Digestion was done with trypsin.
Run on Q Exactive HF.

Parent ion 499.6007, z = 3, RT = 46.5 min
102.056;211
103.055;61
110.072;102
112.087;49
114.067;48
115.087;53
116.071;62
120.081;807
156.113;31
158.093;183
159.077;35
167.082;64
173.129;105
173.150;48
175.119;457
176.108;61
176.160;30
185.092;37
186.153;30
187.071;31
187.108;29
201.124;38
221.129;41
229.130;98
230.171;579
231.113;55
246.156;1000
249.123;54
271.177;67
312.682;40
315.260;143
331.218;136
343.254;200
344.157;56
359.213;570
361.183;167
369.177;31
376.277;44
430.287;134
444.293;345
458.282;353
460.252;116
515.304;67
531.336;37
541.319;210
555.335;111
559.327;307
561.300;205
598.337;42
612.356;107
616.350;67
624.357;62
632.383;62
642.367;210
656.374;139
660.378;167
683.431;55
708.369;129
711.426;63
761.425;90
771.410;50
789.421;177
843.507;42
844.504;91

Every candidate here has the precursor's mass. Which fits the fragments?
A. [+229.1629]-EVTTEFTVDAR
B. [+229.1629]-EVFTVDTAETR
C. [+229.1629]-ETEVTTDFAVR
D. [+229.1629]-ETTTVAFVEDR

A ([+229.1629]-EVTTEFTVDAR).

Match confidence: 0.99
Ion assignments: 175.12 y1; 246.16 y2; 361.18 y3; 460.25 y4; 561.30 y5; 708.37 y6; 359.21 b1; 458.28 b2; 559.33 b3; 660.38 b4; 789.42 b5; 158.09 y1-NH3; 229.13 y2-NH3; 344.16 y3-NH3; 541.32 b3-H2O; 642.37 b4-H2O; 771.41 b5-H2O; 331.22 a1; 430.29 a2; 531.34 a3; 632.38 a4; 761.43 a5; 159.08 DA-CO internal; 173.13 VT-CO internal; 187.07 DA internal; 201.12 VT internal; 221.13 FT-CO internal; 231.11 FT-H2O internal; 249.12 FT internal; 102.06 Imm-E; 112.09 Imm-R-NH3; 120.08 Imm-F; 230.17 tag ion